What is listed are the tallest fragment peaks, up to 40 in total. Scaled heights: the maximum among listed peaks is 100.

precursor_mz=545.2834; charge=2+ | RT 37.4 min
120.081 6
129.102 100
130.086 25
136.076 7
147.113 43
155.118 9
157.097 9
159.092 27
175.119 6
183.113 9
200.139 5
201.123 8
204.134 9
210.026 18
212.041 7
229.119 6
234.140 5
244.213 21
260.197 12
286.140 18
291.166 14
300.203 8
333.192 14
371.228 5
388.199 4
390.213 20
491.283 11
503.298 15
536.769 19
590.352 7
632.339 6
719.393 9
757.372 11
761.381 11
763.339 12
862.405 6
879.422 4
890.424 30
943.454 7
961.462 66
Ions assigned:
147.113 → y1 +K
333.192 → y2 +W
390.213 → y3 +G
503.298 → y4 +L
632.339 → y5 +E
761.381 → y6 +E
890.424 → y7 +E
961.462 → y8 +A
200.139 → b2 +KA
757.372 → b7
943.454 → b8 +W
129.102 → y1-H2O
130.086 → y1-NH3
183.113 → b2-NH3
536.769 → precursor-NH3(2+)
159.092 → imm(W)
Sequence: KAEEELGWK (0.99)
PTMs: none
Chemical formula: C49H76N12O16
Explained intensity: 65%
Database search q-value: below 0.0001
From protein: UDP-glucose 4-epimerase (EHI_192050, C4M746)
Location: 310-318
Protein's organism: Entamoeba histolytica
Observed mass: 1088.552 Da
Stretches of unproven order: none

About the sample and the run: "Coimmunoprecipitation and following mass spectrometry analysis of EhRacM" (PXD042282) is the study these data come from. The biological material was derived from Entamoeba histolytica HM-1:IMSS. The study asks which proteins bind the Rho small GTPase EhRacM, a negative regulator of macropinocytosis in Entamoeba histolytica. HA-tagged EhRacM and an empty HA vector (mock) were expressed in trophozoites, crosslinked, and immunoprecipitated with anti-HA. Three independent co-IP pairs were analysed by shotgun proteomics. DSP crosslinking, anti-HA agarose immunoprecipitation, HA-peptide elution; SP3 cleanup, reduction/alkylation, on-bead trypsin digestion; nanoLC C18 reverse-phase, Orbitrap Fusion Lumos DDA with HCD; Mascot/Scaffold search. Recorded for this sample: strain: HM-1:IMSS; material: trophozoites; genotype: empty vector (pEhEx-HA mock); treatment: DSP crosslinking; medium: BIS medium; extract: anti-HA co-immunoprecipitation eluate. Proteolysis: trypsin. The measurements were made on Orbitrap Fusion Lumos.